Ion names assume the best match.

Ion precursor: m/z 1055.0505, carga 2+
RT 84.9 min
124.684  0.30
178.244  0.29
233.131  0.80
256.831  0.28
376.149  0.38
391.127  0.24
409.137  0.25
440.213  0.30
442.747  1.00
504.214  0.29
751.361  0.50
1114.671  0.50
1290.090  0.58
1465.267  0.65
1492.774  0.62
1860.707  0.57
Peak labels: 376.149 [b3] | 504.214 [b5] | 440.213 [b5-CH4SO] | 233.131 [a2]
Shortlist:
1. M[+15.9949]IDAGIPIGLGTDDLLFFGK [60%]
Precursor neutral mass: 2108.086 Da

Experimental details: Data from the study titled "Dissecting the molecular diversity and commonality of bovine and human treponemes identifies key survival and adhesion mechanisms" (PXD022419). Sample conditions: material: cell pellet. The sample was digested using trypsin. What were the spectra measured on? Q Exactive.